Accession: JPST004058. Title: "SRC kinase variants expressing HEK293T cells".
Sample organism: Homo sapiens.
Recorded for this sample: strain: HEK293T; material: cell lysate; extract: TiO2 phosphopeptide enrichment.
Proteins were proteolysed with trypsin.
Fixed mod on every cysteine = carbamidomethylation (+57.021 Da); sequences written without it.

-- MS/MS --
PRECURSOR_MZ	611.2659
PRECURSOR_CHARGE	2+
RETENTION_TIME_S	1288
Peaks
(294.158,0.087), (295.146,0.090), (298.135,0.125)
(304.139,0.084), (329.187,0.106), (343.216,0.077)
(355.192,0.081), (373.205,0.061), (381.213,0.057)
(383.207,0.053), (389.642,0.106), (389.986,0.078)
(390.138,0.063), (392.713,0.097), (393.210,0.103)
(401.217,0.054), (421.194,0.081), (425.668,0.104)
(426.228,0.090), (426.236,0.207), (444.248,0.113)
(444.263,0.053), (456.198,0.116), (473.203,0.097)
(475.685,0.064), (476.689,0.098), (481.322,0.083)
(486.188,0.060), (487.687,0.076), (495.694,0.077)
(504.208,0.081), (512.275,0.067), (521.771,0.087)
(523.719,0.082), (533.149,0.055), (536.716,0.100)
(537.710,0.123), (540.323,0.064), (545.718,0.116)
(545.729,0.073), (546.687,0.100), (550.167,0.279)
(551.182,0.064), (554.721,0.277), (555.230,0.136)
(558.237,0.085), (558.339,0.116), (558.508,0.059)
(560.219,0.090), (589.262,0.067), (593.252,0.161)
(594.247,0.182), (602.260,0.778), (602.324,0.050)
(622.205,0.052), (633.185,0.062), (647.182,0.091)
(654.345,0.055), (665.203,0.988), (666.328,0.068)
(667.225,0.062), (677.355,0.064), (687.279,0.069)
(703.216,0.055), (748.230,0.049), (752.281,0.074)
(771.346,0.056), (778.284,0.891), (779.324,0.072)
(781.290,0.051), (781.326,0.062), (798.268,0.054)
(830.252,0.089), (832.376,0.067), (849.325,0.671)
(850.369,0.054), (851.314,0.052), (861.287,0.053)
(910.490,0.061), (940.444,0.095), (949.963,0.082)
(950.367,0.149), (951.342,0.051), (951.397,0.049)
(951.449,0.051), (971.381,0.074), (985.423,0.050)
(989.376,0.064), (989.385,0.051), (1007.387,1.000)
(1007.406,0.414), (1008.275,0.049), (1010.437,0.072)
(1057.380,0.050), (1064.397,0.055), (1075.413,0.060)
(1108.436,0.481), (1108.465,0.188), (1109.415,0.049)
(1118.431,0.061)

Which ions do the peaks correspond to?
y2 390.138; y3 550.167; y4 665.203; y5 778.284; y5²⁺ 389.642; y6 849.325; y7 950.367; y7²⁺ 475.685; y8 1007.387; y8²⁺ 504.208; y9 1108.436; y9²⁺ 554.721; b4 373.205; b5 444.248; b8 832.376; b9 1075.413; y3-NH3 533.149; y4-H2O 647.182; y8-H2O 989.376; y8-NH3²⁺ 495.694; y9-H2O²⁺ 545.718; b4-H2O 355.192; b5-H2O 426.236; b7-H2O 654.345; parent-H2O²⁺ 602.260

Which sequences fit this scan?
LTGTAIDCY[Phospho]K
How sure: firm, 99%
Alternatives: n/a

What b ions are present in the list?
b4, b5, b8 and b9.

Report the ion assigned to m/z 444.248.
m/z: 444.248 | Ion: b5 | Description: the first 5 residues (LTGTA), charge 1+

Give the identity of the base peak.
m/z 1007.387 corresponds to y8, i.e. the last 8 residues (GTAIDCYK), charge 1+.

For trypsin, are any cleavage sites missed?
Zero.